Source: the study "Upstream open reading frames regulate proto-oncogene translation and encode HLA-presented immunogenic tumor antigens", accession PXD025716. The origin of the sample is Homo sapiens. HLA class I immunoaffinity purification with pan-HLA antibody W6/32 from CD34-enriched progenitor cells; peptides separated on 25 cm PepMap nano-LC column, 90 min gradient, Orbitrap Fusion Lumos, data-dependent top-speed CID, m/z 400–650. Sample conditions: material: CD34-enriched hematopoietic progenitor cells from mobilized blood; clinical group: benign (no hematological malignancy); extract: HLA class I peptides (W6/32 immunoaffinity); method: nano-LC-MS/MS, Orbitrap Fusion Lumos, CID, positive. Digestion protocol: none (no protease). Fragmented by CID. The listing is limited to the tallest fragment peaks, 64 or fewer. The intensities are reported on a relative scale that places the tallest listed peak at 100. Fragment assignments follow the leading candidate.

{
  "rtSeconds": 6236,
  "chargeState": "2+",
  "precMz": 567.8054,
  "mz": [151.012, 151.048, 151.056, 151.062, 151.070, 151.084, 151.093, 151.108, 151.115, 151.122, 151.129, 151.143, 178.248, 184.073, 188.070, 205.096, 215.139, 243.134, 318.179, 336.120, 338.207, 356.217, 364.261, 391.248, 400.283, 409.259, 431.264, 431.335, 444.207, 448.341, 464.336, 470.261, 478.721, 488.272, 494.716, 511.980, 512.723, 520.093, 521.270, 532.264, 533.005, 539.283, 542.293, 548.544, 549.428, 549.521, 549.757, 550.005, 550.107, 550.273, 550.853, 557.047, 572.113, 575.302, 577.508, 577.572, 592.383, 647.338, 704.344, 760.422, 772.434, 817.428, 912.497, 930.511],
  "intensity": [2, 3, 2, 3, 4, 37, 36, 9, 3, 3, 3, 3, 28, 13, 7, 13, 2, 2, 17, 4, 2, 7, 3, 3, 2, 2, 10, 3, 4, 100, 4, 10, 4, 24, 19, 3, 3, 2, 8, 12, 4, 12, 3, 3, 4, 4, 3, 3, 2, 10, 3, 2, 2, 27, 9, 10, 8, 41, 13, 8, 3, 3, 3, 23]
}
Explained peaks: y1 +W at 205.096, y2 +L at 318.179, y3 +L at 431.264, y5 +SE at 647.338, y6 +L at 760.422, b5 at 488.272, b6 +S at 575.302, b7 +E at 704.344, b8 +L at 817.428, b9 +L at 930.511, y4-H2O at 542.293, b5-H2O at 470.261, b9-H2O at 912.497, ELL-H2O internal at 338.207, ELL internal at 356.217
Sequence: SSTVLSELLW
Match confidence: 99%
Molecular formula: C52H83N11O17
Calculated mass: 1133.5968 Da
Explained intensity: 33%
Neutral mass: 1133.596 Da
Order not fixed by the main ion series: S1-V4